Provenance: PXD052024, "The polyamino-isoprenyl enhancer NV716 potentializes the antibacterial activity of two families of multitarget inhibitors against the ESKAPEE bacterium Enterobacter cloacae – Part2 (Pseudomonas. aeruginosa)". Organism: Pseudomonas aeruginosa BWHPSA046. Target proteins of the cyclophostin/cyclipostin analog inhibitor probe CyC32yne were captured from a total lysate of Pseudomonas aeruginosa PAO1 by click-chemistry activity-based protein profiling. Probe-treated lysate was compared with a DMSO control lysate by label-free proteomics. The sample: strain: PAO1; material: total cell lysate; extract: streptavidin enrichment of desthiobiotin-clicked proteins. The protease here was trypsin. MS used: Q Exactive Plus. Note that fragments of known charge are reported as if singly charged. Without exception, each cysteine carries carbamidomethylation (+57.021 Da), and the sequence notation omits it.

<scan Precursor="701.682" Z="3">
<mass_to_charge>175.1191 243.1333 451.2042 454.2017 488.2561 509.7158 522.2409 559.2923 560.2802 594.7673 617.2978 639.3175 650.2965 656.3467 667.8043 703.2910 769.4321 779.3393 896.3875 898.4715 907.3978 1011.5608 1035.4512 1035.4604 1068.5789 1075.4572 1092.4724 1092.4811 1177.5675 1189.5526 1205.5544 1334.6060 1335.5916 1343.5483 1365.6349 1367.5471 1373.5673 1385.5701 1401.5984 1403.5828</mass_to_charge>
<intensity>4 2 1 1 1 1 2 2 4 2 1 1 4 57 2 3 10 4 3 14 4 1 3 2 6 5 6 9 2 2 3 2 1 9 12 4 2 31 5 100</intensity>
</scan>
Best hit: ANQHAQEQQGLELPANQAR (0.99)
Matched intensity: 44%
Order not fixed by the main ion series: A1-H4, N16-A18
Peak labels:
  175.1191 y1
  488.2561 y4
  559.2923 y5
  656.3467 y6
  769.4321 y7
  898.4715 y8
  1011.5608 y9
  1068.5789 y10
  451.2042 b4
  522.2409 b5
  650.2965 b6
  779.3393 b7
  907.3978 b8
  454.2017 b8^2
  1035.4604 b9
  1092.4811 b10
  1205.5544 b11
  1334.6060 b12
  667.8043 b12^2
  639.3175 y6-17
  509.7158 b9-17^2
  1075.4572 b10-17
  594.7673 b11-17^2
  1177.5675 a11
  243.1333 int(LE)